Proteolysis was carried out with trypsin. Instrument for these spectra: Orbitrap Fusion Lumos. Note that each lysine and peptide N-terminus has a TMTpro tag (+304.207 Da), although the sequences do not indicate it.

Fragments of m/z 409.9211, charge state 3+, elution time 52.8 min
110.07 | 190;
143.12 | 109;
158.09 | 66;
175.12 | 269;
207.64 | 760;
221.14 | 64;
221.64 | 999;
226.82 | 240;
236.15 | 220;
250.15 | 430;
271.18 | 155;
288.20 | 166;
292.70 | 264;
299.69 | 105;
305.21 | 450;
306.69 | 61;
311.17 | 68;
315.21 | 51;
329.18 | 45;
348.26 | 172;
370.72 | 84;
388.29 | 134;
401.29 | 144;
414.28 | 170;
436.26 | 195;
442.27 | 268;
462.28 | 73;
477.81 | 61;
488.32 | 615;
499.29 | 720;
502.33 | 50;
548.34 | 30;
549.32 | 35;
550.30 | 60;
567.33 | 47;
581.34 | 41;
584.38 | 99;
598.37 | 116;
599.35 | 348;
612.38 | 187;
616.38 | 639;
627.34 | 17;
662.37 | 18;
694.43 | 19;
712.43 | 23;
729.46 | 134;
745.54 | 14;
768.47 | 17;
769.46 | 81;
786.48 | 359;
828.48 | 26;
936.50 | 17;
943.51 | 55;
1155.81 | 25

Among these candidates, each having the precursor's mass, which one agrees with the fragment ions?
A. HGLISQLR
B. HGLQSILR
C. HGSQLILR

Chosen: B (HGLQSILR). The b and y ions that match come to 11 for A, 14 for B and 9 for C.

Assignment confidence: 99%
Peak identities: b1++ (221.64); b2 (499.29); y5 (616.38); y4 (488.32); whole tag (305.21); b2++ (250.15); y7 (786.48); y5-NH3 (599.35); y1 (175.12); b1 (442.27); Imm-H (110.07); b3 (612.38); a1 (414.28); y2 (288.20); y2-NH3 (271.18); y3 (401.29); y6 (729.46); y5-H2O (598.37); y5-H2O++ (299.69); a3 (584.38); b4++ (370.72); y7-NH3 (769.46); int(LQS-H2O) (311.17); y1-NH3 (158.09); b3++ (306.69); int(LQS) (329.18); y6-NH3 (712.43); y7-H2O (768.47)